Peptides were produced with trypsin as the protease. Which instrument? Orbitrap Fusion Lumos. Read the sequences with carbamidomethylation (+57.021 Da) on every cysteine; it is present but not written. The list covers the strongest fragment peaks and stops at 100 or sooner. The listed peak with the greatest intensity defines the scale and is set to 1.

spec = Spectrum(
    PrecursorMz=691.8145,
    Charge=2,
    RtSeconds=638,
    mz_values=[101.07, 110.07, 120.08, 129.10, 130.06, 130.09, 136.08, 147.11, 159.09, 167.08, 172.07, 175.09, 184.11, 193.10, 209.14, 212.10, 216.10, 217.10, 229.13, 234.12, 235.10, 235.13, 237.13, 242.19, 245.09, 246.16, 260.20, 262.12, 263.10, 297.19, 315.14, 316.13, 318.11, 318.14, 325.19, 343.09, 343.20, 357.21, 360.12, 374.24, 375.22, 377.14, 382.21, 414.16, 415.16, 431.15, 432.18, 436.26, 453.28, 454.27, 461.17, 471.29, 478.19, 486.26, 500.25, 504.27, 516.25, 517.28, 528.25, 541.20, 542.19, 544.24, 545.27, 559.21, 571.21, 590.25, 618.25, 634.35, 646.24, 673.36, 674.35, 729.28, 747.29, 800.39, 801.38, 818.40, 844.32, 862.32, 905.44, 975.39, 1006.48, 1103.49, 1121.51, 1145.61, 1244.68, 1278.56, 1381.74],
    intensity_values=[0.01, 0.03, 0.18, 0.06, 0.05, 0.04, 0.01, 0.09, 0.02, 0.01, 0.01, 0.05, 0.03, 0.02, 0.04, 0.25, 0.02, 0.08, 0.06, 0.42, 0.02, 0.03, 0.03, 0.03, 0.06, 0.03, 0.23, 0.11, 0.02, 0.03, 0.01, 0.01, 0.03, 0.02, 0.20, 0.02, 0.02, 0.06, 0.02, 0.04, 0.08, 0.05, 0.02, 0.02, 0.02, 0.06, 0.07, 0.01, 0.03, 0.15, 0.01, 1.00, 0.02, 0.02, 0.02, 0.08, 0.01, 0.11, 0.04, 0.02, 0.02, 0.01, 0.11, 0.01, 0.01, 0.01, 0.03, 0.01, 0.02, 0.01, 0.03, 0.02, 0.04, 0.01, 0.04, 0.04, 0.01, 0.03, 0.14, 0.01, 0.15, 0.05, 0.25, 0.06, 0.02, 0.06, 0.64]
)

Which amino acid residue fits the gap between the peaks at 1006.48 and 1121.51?
The spacing comes out at 115.03. That corresponds to aspartate (D), residue mass 115.03.

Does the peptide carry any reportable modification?
None.

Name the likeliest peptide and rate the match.
NFDTSQWEDIK
Confidence in the match: 0.99

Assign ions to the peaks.
234.12 a2; 1121.51 y9; 260.20 y2; 120.08 Imm-F; 1006.48 y8; 905.44 y7; 262.12 b2; 147.11 y1; 375.22 y3; 504.27 y4; 129.10 y1-H2O; 431.15 int WED; 245.09 b2-NH3; 357.21 y3-H2O; 377.14 b3; 1103.49 y9-H2O; 818.40 y6; 801.38 y6-NH3; 130.09 y1-NH3; 242.19 y2-H2O; 486.26 y4-H2O; 360.12 b3-NH3; 478.19 b4; 159.09 Imm-W; 559.21 int QWED; 461.17 b4-NH3; 101.07 Imm-Q; 800.39 y6-H2O; 544.24 int WEDI

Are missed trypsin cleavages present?
None present.

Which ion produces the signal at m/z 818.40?
mz=818.40; ion=y6; description=the last 6 residues (QWEDIK), charge 1+

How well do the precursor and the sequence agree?
That is an error of -0.4 ppm, since the calculated m/z is 691.8148.